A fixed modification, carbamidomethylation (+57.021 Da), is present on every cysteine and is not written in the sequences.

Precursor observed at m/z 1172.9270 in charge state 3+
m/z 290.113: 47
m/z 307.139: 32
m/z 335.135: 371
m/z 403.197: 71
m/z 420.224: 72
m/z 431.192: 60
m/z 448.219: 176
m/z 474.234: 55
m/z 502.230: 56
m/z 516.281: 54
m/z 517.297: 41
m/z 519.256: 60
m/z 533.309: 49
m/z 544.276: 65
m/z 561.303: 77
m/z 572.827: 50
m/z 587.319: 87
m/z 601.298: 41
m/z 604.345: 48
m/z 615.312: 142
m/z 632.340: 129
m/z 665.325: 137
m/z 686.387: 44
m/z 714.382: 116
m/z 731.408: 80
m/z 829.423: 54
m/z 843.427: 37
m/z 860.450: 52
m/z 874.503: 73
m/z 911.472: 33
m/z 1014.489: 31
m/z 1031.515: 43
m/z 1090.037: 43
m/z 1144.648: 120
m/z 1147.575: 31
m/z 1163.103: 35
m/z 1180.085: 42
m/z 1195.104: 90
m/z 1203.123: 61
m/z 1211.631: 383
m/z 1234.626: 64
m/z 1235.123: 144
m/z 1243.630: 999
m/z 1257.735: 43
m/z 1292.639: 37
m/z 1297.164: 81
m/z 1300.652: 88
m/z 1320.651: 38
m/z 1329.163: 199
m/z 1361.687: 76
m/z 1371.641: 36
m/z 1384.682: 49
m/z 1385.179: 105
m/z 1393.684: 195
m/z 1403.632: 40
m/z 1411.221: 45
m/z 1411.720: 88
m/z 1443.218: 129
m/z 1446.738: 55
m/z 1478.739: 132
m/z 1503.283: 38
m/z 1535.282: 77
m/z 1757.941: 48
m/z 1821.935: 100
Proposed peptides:
* GNYILAVEGNPPLNQDGM[Oxidation]SCIIGGRPFIEQLK, 0.90
Chemical formula: C154H246N42O48S2
Theoretical neutral mass: 3515.7541 Da
Source protein: Uptake hydrogenase small subunit (hoxK, P31892)
Location: 112-143
Measured neutral mass: 3515.759 Da
Residues whose order the peaks leave open: G1-Y3, P12-L13, N14-D16, G17-I21, G23-R25, P26-I28, E29-K32
Ions assigned: 307.14 = a3, 335.14 = b3, 420.22 = a4, 431.19 = b4-NH3, 448.22 = b4, 517.30 = y4, 533.31 = a5, 544.28 = b5-NH3, 561.30 = b5, 572.83 = y10(2+), 604.35 = a6, 615.31 = b6-NH3, 632.34 = b6, 665.33 = internal-PPLNQD, 714.38 = b7-NH3, 731.41 = b7, 843.43 = b8-NH3, 860.45 = b8, 874.50 = y7, 911.47 = y16(2+), 1014.49 = b10-NH3, 1031.52 = b10, 1090.04 = y19(2+), 1144.65 = y10, 1163.10 = y21-CH4SO(2+), 1195.10 = y21(2+), 1211.63 = y22-CH4SO(2+), 1234.63 = y22-H2O(2+), 1235.12 = y22-NH3(2+), 1243.63 = y22(2+), 1257.74 = y11, 1297.16 = y24-CH4SO(2+), 1300.65 = y23(2+), 1320.65 = y24-NH3(2+), 1329.16 = y24(2+), 1361.69 = y25-CH4SO(2+), 1384.68 = y25-H2O(2+), 1385.18 = y25-NH3(2+), 1393.68 = y25(2+), 1411.22 = y26-CH4SO(2+), 1411.72 = y26-CH4SO(2+)+i, 1443.22 = y26(2+), 1446.74 = y27-CH4SO(2+), 1478.74 = y27(2+), 1503.28 = y28-CH4SO(2+), 1535.28 = y28(2+), 1757.94 = y16-CH4SO, 1821.94 = y16

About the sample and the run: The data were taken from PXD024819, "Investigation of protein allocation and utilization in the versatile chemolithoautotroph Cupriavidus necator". The sample is from Cupriavidus necator H16. Experimental condition: strain: H16 (DSM 428); genome: GCA_000009285.2; material: whole cells; setting: chemostat steady state; medium: minimal medium, ammonium limitation (fructose carbon source); dilution rate: 0.20 per hour. The peptides come from proteins digested with trypsin. Tandem mass spectra were obtained on Q Exactive HF by means of HCD fragmentation.